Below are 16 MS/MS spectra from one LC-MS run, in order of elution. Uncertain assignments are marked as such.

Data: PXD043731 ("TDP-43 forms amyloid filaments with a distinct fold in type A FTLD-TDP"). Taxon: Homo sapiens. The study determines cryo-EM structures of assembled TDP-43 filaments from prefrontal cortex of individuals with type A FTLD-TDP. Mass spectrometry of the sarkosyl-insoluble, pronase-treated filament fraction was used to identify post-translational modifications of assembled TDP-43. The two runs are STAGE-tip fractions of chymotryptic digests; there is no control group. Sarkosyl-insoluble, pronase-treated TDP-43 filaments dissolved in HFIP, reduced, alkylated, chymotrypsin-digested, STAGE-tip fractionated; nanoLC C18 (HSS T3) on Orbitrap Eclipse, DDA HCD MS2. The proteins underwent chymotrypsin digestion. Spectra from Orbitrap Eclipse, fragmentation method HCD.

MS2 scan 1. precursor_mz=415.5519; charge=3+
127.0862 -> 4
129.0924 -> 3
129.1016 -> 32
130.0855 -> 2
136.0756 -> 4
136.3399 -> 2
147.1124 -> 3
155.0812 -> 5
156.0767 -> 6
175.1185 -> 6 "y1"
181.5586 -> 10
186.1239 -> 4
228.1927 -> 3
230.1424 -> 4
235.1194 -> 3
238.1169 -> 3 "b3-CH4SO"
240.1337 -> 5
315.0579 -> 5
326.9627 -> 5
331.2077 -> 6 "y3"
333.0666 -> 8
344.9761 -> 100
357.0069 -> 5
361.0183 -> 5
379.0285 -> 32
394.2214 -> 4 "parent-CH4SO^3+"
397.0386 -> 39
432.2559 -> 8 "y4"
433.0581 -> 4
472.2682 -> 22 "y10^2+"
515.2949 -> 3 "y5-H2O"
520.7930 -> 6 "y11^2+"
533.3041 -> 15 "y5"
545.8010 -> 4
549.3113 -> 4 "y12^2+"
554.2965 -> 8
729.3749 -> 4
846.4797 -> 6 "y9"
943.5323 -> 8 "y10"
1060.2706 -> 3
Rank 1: M[Oxidation]GPPGAGKTTVGR - 0.98
Calculated monoisotopic mass: 1243.6343 Da | Taxon: Homo sapiens | Neutral mass: 1243.634 Da

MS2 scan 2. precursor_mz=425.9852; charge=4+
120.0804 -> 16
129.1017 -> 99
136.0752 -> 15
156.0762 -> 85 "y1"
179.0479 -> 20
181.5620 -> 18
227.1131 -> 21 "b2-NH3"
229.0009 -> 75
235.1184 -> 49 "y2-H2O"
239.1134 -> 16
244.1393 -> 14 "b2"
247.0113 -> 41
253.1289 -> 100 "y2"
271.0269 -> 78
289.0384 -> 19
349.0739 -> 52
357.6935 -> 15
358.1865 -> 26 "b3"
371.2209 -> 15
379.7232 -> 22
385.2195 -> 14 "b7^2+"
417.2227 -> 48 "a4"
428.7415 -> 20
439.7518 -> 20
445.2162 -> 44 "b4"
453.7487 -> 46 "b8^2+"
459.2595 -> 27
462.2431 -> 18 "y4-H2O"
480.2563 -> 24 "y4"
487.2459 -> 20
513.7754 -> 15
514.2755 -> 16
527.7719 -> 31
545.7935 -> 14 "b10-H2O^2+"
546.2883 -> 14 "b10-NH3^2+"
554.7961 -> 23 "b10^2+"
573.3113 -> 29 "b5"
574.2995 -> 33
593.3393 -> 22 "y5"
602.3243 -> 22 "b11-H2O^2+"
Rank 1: SRNSKPVHTTILNPH - 0.99
Calculated monoisotopic mass: 1699.9118 Da | Taxon: Homo sapiens | Neutral mass: 1699.912 Da

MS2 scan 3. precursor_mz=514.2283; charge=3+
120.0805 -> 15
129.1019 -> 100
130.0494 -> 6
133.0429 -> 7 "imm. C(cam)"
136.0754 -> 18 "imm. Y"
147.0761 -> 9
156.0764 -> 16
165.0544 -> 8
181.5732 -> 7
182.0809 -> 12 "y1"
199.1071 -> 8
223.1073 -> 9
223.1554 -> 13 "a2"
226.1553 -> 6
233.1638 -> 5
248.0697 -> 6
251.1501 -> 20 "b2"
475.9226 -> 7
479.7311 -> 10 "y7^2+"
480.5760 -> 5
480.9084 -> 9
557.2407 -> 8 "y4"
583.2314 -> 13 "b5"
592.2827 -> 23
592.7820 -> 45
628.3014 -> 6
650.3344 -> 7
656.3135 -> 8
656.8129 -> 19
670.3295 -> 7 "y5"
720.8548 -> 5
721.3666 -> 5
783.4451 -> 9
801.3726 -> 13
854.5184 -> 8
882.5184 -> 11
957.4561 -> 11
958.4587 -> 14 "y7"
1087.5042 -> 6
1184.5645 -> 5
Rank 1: HLGC[Carbamidomethyl]N[Deamidated]C[Carbamidomethyl]KIKSC[Carbamidomethyl]Y - 0.90
Calculated monoisotopic mass: 1539.6632 Da | Taxon: Homo sapiens | Neutral mass: 1539.663 Da

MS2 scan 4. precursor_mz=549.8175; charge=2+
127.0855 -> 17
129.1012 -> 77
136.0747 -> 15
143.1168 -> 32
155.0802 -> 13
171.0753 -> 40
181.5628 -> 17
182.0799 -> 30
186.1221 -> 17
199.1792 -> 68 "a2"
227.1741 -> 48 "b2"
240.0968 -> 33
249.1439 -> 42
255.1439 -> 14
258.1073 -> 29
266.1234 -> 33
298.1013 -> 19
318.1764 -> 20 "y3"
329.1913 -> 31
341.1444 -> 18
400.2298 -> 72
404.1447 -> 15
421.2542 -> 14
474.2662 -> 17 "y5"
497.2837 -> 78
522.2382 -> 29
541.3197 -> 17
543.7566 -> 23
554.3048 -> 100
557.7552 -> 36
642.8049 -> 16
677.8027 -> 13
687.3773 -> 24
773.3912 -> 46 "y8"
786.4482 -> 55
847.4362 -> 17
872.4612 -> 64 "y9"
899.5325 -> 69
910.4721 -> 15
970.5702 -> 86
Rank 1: LLVGNQGVGKN - 0.90
Calculated monoisotopic mass: 1097.6193 Da | Taxon: Homo sapiens | Neutral mass: 1097.620 Da

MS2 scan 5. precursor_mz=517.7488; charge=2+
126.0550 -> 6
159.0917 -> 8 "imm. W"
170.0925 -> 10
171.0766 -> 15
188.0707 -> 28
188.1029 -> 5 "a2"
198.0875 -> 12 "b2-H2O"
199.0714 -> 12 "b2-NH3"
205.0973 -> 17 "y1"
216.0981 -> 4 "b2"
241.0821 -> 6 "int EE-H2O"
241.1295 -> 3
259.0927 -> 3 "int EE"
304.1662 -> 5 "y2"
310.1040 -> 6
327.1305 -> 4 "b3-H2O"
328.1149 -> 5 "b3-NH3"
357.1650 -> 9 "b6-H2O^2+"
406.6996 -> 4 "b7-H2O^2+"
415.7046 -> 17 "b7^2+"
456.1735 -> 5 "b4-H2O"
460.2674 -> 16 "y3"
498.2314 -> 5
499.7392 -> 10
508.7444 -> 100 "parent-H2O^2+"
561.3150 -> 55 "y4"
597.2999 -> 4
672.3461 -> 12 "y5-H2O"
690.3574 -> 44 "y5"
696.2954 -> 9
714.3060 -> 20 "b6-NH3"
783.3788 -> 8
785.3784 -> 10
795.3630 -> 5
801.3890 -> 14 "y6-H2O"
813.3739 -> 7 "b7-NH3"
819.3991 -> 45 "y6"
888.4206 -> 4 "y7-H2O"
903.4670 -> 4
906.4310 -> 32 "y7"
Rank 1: QSEETRVW - 0.99
Calculated monoisotopic mass: 1033.4829 Da | Neutral mass: 1033.483 Da

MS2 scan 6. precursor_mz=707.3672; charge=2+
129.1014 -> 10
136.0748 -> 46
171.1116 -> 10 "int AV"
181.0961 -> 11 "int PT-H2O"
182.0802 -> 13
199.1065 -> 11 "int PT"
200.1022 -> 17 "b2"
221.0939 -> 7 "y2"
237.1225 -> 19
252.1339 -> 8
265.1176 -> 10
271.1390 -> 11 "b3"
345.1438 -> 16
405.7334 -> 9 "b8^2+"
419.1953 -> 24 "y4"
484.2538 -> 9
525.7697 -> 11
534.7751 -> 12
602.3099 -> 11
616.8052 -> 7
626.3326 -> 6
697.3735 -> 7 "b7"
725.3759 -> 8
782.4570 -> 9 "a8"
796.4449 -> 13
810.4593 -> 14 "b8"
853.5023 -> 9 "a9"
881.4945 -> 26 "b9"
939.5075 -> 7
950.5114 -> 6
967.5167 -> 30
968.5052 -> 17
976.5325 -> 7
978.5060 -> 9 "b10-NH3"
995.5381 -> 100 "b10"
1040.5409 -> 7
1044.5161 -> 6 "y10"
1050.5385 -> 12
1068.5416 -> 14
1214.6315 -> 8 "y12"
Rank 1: AQAVGRNIANPTAM - 0.99
Calculated monoisotopic mass: 1412.7194 Da | Taxon: Homo sapiens | Neutral mass: 1412.720 Da

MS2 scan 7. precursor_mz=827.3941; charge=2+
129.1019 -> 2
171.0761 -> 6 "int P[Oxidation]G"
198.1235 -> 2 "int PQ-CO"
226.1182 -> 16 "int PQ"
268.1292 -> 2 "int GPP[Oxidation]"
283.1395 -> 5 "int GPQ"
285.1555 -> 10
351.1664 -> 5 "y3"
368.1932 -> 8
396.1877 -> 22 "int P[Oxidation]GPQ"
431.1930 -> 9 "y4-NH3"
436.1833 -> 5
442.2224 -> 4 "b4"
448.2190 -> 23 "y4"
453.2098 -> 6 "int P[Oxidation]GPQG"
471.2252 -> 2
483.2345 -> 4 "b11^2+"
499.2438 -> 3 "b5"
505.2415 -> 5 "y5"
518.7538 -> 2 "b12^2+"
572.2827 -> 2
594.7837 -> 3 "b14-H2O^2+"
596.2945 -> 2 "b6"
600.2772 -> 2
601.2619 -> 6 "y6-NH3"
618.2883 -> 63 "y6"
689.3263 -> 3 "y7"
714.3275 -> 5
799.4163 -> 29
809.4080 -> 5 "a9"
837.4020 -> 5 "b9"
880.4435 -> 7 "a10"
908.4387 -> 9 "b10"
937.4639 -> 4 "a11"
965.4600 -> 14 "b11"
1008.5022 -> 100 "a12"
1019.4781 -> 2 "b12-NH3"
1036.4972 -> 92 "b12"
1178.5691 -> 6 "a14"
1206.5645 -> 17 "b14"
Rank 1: MGPRGPP[Oxidation]GAAGAP[Oxidation]GPQGF - 0.70; alternatively other - 0.30
Neutral mass: 1652.774 Da

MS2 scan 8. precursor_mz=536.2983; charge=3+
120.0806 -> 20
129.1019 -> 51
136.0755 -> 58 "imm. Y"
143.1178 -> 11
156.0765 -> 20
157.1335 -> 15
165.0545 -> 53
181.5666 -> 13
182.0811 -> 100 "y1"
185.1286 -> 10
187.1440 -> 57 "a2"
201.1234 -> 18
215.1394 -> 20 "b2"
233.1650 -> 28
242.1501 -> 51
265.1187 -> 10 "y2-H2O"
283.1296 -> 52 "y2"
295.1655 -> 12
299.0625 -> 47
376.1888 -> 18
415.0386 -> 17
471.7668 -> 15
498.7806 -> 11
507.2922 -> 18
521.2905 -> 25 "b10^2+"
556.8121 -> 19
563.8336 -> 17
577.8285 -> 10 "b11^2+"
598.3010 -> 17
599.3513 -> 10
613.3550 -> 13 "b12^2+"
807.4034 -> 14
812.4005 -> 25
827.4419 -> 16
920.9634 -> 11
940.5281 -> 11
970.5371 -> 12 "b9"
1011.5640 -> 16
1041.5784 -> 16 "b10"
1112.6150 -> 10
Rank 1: TLKDGKNNVAIAVTY - 0.99
Calculated monoisotopic mass: 1605.8726 Da | Taxon: Homo sapiens | Neutral mass: 1605.873 Da

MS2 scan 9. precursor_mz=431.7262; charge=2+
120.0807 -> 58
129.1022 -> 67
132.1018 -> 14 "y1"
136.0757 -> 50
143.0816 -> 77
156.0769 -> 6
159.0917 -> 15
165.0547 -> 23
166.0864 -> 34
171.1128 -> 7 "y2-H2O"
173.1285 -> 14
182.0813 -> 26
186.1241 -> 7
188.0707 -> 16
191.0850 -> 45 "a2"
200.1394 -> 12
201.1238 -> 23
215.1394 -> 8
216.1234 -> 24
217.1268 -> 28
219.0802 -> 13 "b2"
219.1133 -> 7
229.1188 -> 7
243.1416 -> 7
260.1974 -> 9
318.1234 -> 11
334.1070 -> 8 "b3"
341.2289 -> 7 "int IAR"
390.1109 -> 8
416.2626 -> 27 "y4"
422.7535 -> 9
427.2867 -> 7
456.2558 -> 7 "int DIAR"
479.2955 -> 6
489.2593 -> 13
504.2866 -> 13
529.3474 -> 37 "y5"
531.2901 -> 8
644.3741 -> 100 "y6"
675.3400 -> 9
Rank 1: SMDIARGL - 0.85; alternatively M[Oxidation]ADLRQL - 0.15
Calculated monoisotopic mass: 861.4378 Da | Taxon: Homo sapiens | Neutral mass: 861.438 Da

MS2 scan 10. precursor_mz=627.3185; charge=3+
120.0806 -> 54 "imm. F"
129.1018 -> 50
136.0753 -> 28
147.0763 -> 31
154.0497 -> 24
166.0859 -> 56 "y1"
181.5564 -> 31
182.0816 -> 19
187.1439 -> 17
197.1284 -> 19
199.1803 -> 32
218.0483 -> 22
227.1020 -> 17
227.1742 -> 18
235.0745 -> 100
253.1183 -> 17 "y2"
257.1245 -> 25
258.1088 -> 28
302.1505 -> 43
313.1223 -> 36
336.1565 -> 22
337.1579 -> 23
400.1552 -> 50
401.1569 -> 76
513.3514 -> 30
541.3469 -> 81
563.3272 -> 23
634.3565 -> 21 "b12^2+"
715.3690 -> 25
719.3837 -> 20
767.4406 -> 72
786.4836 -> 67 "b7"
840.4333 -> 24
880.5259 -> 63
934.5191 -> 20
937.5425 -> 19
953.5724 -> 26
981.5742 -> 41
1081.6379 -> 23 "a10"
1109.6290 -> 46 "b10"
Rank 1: SKRSTLLPPEASEGSSSF - 0.90
Calculated monoisotopic mass: 1878.9323 Da | Taxon: Homo sapiens | Neutral mass: 1878.934 Da

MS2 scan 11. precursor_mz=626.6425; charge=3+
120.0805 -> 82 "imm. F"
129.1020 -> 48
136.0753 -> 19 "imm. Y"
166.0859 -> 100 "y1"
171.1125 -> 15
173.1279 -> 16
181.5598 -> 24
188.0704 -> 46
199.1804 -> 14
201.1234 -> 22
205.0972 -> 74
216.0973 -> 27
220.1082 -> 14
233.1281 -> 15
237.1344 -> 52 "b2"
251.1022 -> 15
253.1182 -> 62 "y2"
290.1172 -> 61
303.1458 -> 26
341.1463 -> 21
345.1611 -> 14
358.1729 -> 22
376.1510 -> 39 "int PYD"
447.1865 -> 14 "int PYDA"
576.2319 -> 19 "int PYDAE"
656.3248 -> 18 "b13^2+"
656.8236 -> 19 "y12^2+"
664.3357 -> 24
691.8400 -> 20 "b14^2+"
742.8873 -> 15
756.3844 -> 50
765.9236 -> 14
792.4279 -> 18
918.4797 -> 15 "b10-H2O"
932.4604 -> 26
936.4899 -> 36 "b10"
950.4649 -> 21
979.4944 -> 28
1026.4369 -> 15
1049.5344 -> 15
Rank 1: VHSGPSKGSVPYDAELSF as its M+1 isotope - 0.90
Calculated monoisotopic mass: 1875.9003 Da | Taxon: Homo sapiens | Neutral mass: 1876.906 Da (M+1 peak)

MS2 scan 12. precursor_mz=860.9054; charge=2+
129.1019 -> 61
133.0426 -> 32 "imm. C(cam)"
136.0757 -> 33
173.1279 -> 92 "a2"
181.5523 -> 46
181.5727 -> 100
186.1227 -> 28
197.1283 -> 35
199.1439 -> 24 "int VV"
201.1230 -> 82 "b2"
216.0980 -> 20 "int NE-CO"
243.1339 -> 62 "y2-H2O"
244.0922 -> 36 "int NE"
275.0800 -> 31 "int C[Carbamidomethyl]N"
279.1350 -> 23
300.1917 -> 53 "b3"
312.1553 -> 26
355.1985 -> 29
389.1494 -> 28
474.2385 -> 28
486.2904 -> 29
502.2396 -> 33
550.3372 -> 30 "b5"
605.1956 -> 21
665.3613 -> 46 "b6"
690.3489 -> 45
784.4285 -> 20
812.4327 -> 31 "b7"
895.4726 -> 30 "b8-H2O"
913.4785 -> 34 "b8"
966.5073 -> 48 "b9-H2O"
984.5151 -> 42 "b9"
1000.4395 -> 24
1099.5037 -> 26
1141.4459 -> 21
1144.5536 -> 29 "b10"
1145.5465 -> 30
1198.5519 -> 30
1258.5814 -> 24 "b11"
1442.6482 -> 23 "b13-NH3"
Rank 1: TVVIHDFTAC[Carbamidomethyl]NSNEL as its M+1 isotope - 0.99
Calculated monoisotopic mass: 1718.7934 Da | Taxon: Homo sapiens | Neutral mass: 1719.796 Da (M+1 peak)

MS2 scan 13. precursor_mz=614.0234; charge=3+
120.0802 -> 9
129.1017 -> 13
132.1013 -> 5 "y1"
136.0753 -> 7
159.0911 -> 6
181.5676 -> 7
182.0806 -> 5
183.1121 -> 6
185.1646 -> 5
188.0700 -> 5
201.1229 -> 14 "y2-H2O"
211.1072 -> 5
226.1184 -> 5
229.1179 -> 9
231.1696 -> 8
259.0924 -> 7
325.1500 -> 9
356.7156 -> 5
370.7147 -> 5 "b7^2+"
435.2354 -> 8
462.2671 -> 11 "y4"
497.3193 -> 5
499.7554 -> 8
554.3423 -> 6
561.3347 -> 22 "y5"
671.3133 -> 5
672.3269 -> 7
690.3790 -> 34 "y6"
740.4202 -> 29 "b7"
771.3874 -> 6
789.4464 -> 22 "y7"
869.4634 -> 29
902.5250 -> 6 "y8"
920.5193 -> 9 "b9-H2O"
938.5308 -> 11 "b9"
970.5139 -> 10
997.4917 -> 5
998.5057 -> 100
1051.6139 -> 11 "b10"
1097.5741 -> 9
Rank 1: KVPQVSTPTLVEVSRSL - 0.90
Calculated monoisotopic mass: 1839.0466 Da | Taxon: Bos taurus | Neutral mass: 1839.048 Da

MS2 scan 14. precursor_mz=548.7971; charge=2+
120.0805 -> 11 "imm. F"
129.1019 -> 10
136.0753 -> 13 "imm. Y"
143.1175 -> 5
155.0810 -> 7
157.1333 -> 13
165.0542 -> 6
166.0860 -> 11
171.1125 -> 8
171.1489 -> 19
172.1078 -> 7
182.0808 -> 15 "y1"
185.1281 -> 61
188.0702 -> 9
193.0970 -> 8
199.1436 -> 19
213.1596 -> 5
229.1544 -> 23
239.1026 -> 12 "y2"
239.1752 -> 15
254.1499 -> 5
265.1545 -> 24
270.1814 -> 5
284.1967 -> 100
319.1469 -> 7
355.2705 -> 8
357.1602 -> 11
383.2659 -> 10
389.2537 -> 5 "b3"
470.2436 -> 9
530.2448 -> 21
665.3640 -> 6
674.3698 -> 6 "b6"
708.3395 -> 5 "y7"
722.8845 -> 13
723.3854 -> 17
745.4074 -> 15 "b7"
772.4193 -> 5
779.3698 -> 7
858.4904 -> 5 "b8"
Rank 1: KFLPGMAIGY - 0.95
Calculated monoisotopic mass: 1095.5787 Da | Taxon: Homo sapiens | Neutral mass: 1095.580 Da

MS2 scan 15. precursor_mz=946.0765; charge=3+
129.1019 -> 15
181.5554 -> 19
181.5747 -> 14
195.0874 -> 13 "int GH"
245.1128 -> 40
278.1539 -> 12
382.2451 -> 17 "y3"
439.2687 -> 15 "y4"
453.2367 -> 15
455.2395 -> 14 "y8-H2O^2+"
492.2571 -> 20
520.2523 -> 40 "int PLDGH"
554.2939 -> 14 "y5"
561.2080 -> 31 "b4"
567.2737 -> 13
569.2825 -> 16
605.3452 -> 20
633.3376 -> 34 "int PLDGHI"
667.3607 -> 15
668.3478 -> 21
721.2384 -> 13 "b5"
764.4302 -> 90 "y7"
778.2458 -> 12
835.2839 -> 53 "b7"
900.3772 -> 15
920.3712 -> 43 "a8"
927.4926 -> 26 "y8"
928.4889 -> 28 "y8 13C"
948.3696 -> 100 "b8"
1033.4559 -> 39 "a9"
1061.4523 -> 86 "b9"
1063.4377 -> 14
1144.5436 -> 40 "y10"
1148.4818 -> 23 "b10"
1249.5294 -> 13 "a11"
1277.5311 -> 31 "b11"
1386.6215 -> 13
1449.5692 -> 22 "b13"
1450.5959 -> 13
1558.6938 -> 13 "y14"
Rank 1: RC[Carbamidomethyl]EDC[Carbamidomethyl]GGLLSEGDNQGC[Carbamidomethyl]YPLDGHIL as its M+1 isotope - 0.99
Calculated monoisotopic mass: 2834.2058 Da | Taxon: Homo sapiens | Neutral mass: 2835.208 Da (M+1 peak)

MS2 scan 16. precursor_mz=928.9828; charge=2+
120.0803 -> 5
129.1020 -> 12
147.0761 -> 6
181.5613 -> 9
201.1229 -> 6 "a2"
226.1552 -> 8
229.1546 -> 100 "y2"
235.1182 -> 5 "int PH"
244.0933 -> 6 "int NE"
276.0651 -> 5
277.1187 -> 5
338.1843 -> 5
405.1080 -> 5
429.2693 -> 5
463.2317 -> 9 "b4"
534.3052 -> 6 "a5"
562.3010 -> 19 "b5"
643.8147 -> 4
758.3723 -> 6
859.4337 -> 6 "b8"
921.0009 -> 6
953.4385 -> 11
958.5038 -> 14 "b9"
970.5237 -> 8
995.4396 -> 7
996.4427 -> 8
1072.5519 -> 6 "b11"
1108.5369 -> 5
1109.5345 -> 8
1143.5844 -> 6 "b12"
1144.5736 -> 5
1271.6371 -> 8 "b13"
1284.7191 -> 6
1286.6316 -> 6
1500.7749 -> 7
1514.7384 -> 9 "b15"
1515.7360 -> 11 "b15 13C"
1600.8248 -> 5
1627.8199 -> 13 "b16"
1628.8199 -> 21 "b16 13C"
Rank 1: DLPHVPEAVGGAQNELPL as its M+1 isotope - 0.99
Calculated monoisotopic mass: 1854.9476 Da | Taxon: Homo sapiens | Neutral mass: 1855.951 Da (M+1 peak)